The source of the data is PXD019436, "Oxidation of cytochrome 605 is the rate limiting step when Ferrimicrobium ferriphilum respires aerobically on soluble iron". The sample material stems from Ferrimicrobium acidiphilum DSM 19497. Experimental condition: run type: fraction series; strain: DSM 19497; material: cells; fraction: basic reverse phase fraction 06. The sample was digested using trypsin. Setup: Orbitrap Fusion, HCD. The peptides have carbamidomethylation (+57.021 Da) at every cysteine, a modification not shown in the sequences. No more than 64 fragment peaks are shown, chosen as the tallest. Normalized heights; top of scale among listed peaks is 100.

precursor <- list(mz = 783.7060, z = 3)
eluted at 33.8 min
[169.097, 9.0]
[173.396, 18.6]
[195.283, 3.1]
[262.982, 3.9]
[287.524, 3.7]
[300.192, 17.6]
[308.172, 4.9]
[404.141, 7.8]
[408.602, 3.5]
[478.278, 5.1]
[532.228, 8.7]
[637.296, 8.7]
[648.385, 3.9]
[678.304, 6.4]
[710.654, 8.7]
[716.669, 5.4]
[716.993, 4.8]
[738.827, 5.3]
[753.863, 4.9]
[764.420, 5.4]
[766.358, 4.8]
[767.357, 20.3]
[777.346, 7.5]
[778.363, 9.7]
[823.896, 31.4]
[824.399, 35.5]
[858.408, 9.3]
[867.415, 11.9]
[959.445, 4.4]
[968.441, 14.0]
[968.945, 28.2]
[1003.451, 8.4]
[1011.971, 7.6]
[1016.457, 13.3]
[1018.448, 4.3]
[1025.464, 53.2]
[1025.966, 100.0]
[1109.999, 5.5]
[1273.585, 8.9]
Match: LGHGIGLDEHEDPYLSSDNPAL (confidence 90%)
Modifications: none | Elemental formula: C102H153N27O37 | Calculated mass: 2348.0921 Da | Precursor mass error: +1.7 ppm | Intensity explained: 76% | Backbone bonds with an ion: 9 of 21 | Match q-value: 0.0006 | Observed mass: 2348.096 Da | Cleavage: one end was not made by the enzyme | Order not fixed by the main ion series: L1-H3, G4-I5, G6-L7, D8-D12, P13-Y14, S17-D18, P20-L22
Interpreted peaks:
169.097  internal PA
300.192  y3
308.172  b3
404.141  internal SSDN
478.278  b5
637.296  b12^2
648.385  b7
767.357  b14^2
823.896  b15^2
824.399  b15^2 iso1
858.408  b16-H2O^2
867.415  b16^2
959.445  b18-H2O^2
968.441  b18^2
968.945  b18^2 iso1
1016.457  b19-H2O^2
1025.464  b19^2
1025.966  b19^2 iso1
1109.999  y21-NH3^2
1273.585  b12